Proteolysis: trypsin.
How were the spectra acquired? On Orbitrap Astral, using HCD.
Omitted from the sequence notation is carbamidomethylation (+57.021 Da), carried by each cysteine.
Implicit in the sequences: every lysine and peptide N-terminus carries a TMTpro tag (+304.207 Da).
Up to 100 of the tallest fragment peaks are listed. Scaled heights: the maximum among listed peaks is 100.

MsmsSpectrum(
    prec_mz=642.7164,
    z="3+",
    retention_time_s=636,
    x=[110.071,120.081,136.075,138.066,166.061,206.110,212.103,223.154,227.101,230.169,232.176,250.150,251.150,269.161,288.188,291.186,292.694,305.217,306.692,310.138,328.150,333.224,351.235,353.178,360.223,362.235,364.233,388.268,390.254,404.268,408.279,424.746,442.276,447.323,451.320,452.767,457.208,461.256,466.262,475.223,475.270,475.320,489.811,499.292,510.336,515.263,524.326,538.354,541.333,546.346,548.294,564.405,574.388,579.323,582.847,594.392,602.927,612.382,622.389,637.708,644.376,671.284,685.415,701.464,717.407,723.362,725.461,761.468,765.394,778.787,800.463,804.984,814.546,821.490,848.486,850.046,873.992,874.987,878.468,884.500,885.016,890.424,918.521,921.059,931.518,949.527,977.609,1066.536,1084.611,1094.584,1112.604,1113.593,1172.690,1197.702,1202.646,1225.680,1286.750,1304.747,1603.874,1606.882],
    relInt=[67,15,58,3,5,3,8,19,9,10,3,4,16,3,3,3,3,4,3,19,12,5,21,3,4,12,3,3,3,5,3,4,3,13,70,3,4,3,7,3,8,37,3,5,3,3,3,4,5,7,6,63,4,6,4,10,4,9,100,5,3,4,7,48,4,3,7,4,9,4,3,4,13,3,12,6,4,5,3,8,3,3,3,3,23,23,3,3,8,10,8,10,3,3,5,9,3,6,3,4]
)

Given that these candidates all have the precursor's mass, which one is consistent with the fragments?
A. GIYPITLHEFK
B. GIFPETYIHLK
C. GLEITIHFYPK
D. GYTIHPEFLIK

Choice B (GIFPETYIHLK). b and y ions matched to peaks: 3 for A, 14 for B, 3 for C and 3 for D.

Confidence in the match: 99%
Explained peaks: b3 at 622.389, y1 at 451.320, immonium H at 110.071, y2 at 564.405, immonium Y at 136.075, y3 at 701.464, b2 at 475.320, b6 at 949.527, b6-H2O at 931.518, y3(2+) at 351.235, int PET-H2O at 310.138, int IH-CO at 223.154, int IH at 251.150, immonium F at 120.081, a2 at 447.323, y4 at 814.546, b5 at 848.486, int PET at 328.150, b1 at 362.235, b7-H2O at 1094.584, a3 at 594.392, b8 at 1225.680, int PE at 227.101, b7 at 1112.604, y8 at 1304.747, y9-H2O(2+) at 717.407, whole tag at 305.217, int IHL at 364.233, int FPET at 475.223, int TYIH at 515.263, y5 at 977.609, y8-H2O at 1286.750